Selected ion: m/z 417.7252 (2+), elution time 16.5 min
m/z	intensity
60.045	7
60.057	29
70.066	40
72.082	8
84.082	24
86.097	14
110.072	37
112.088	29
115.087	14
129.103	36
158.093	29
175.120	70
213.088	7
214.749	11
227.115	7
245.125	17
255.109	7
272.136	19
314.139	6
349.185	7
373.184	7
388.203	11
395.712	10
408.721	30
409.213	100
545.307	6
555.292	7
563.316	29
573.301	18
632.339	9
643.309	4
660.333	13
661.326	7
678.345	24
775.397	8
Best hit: RDTLSSR 99%
Molecular formula: C32H59N13O13 | Precursor error: +0.4 ppm | Matched intensity: 64% | Cleavages seen: 6 of 6 | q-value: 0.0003 | Organism: Plasmodium falciparum | Order not fixed by the main ion series: none
Assigned peaks: 60.045 -> imm S, 86.097 -> imm L/I, 112.088 -> imm R-NH3, 158.093 -> y1-NH3+, 175.120 -> y1+, 245.125 -> y2-NH3+, 255.109 -> b2-NH3+, 272.136 -> b2+, 349.185 -> y3+, 373.184 -> b3+, 408.721 -> prec-H2O++, 409.213 -> prec-NH3++, 545.307 -> y5-H2O+, 555.292 -> b5-H2O+, 563.316 -> y5+, 573.301 -> b5+, 632.339 -> a6+, 643.309 -> b6-NH3+, 660.333 -> b6+, 678.345 -> y6+

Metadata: The biological material was derived from Plasmodium falciparum 3D7. Sample conditions: strain: 3D7. Enzyme: trypsin. Fragmentation: HCD; instrument: Q Exactive HF-X.